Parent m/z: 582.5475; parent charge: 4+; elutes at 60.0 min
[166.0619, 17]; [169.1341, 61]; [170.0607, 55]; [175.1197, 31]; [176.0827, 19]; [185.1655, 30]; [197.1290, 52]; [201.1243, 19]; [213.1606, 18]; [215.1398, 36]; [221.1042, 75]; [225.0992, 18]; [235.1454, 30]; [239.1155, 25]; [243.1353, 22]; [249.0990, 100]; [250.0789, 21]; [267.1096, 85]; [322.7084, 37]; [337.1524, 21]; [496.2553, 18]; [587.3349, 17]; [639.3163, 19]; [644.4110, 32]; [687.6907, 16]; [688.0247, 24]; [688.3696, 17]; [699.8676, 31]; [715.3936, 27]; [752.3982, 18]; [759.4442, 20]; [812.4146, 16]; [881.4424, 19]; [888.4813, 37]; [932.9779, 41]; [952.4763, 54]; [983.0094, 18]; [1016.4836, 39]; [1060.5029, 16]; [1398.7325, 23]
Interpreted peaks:
| m/z | ion |
|---|---|
| 644.4110 | y5 |
| 322.7084 | y5++ |
| 759.4442 | y6 +D |
| 888.4813 | y7 +E |
| 1398.7325 | y12 |
| 699.8676 | y12++ |
| 932.9779 | y16++ |
| 687.6907 | y18+++ +PV |
| 267.1096 | b2 +EH |
| 249.0990 | b2-H2O |
| 239.1155 | a2 |
| 688.0247 | y18+++ 13C |
Interpretation: EHPVIESHPDNALEDLRLDK, good
PTMs: none; Calculated monoisotopic mass: 2326.1553 Da; Intensity explained: 37%; Cleavages seen: 6 of 19; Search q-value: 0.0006; From protein: NEDD8-activating enzyme E1 regulatory subunit (NAE1, Q13564); Organism: Homo sapiens; Observed mass: 2326.161 Da; Residues whose order the peaks leave open: E1-H2, P3-V4, I5-H8, P9-L13, L16-K20

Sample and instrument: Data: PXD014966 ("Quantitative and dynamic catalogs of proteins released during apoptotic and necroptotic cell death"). Material from Homo sapiens was analysed. Experimental condition: time: 7 h; method: label-free. Digestion was done with trypsin. For these spectra the fragmentation method was HCD.